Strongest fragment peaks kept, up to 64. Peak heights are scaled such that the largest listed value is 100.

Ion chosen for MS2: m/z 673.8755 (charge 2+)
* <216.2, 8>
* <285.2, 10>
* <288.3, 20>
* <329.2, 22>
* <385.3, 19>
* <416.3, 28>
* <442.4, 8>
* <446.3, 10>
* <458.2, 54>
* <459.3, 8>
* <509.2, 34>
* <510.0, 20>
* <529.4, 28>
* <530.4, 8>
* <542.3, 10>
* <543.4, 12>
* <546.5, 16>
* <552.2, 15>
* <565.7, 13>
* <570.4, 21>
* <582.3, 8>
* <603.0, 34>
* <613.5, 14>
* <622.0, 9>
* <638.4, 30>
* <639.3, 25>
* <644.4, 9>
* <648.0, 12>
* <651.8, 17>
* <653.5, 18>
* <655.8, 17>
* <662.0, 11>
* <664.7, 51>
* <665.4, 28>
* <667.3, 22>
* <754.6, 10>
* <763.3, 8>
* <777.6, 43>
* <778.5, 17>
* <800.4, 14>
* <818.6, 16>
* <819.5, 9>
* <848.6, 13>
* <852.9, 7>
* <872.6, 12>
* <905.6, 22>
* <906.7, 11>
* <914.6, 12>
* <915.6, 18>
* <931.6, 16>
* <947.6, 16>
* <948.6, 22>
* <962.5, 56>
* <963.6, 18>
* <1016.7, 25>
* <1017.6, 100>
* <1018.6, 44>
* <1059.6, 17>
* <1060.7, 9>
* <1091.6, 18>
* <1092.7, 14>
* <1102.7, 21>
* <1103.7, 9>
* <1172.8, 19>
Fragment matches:
288.3,y2 +IR
416.3,y3 +Q
529.4,y4 +L
777.6,y6 +TF
848.6,y7 +A
905.6,y8 +G
962.5,y9 +G
1091.6,y10 +E
546.5,y10(2+)
603.0,y11(2+) +I
638.4,y12(2+) +A
385.3,b4
442.4,b5 +G
570.4,b7 +GA
931.6,b10 +TFL
1059.6,b11 +Q
1172.8,b12 +I
653.5,b8-H2O
800.4,b9-H2O
542.3,a7
664.7,precursor-H2O(2+)
530.4,y4 isotope
778.5,y6 isotope
906.7,y8 isotope
963.6,y9 isotope
1060.7,b11 isotope
1092.7,y10 isotope
Assignment: AAIEGGATFLQIR - almost certain
Monoisotopic mass: 1345.7354 Da
Precursor mass error: +0.8 ppm
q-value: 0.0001
From protein: Thiamine-phosphate synthase (thiE, A0ABT5UP36)
Residues: 32-44
Protein's organism: Eubacterium limosum
Precursor neutral mass: 1345.736 Da
Residues the ladder does not order: T8-F9

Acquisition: Species sampled: Eubacterium limosum. Sample conditions: strain: ATCC 8486; genome: CP019962.1; material: cells; treatment: gamma-butyrobetaine as growth substrate; dose: 50 mM; medium: defined anaerobic low salt medium. enzyme=trypsin. Acquisition was done on Orbitrap Fusion. Fragment m/z values are accurate only to about 0.5.